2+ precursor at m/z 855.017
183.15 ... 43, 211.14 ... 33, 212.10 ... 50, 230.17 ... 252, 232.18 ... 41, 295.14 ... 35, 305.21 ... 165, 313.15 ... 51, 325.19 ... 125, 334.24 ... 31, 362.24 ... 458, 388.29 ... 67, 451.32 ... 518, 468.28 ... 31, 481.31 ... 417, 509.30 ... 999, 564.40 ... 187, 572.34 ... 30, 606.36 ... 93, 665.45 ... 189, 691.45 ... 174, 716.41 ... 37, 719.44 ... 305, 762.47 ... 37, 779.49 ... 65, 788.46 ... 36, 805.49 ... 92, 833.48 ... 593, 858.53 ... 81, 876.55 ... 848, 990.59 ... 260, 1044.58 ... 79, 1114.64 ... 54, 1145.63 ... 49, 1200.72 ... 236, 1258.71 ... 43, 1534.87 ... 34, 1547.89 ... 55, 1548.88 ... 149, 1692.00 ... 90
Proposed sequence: [TMTpro]-GFPINPNTLK[TMTpro] (secure, 99%)
Mods: a TMTpro tag on the N-terminus and a TMTpro tag on K10
Chemical formula: C67[13C]14H131N15[15N]4O20
Theoretical neutral mass: 1708.0169 Da
Matched intensity: 88%
Bonds covered: 9 of 9
Protein: Pleckstrin homology-like domain family B member 2 (Phldb2, Q8K1N2)
Fragment assignments:
- b_2+, 509.30
- y_5+, 876.55
- b_5+, 833.48
- y_1+, 451.32
- b_1+, 362.24
- a_2+, 481.31
- b_4+, 719.44
- y_6+, 990.59
- y_8+, 1200.72
- y_3+, 665.45
- y_2+, 564.40
- a_4+, 691.45
- whole tag, 305.21
- int(PIN), 325.19
- b_3+, 606.36
- a_5+, 805.49
- y_5-H2O+, 858.53
- b_7+, 1044.58
- y_4+, 779.49
- int(PNT), 313.15
- int(NP), 212.10
- b_8+, 1145.63
- int(PI-CO), 183.15
- b_9+, 1258.71
- y_4-NH3+, 762.47
- int(PNT-H2O), 295.14
- int(PI), 211.14
- a_1+, 334.24

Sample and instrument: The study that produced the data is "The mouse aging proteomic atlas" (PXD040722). The sample material stems from Mus musculus. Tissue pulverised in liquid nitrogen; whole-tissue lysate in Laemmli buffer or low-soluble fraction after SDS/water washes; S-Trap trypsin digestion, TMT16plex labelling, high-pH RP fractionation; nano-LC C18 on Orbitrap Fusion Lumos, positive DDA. Sample details: strain: C57BL/6J; genotype: wild type; mixed in run: ages 6, 15, 24 and 30 months. Proteins were proteolysed with trypsin. The measurements were made on Orbitrap Fusion Lumos.